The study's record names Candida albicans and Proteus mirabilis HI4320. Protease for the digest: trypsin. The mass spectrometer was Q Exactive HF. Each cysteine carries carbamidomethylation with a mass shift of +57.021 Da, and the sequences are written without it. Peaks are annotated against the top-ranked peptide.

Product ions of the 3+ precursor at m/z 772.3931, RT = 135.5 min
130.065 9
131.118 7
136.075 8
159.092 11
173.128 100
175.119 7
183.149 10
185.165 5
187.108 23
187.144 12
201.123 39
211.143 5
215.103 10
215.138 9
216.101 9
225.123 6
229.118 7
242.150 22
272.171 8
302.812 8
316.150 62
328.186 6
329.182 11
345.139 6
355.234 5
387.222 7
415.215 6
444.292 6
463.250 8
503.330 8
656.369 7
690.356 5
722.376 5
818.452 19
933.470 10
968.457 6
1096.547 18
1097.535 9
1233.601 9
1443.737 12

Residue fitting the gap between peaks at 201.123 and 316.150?
The gap comes to 115.027. The residue that fits is aspartate (D), residue mass 115.027.

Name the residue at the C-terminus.
Lysine (K)

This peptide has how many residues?
Peptide length = 19 residues.

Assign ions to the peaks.
ion	m/z
y4	503.330
y6	818.452
y7	933.470
y8	1096.547
y9	1233.601
y11	1443.737
y11^2	722.376
b2	201.123
b3	316.150
b4	415.215
a2	173.128
a4	387.222
int(PL-28)	183.149
int(DV-28)	187.108
int(LT-28)	187.144
int(PL)	211.143
int(DV)	215.103
int(LT)	215.138
int(LD)	229.118
int(LDV)	328.186
int(LTN)	329.182
int(TNE)	345.139
imm(Y)	136.075
imm(W)	159.092

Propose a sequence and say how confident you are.
SLDVLTNEPLHYDWESLRK - almost certain, 99%

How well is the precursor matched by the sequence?
Since the calculated m/z is 772.3937, the error works out to -0.8 ppm.

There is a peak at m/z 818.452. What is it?
m/z 818.452: y6, the last 6 residues (WESLRK), charge 1+.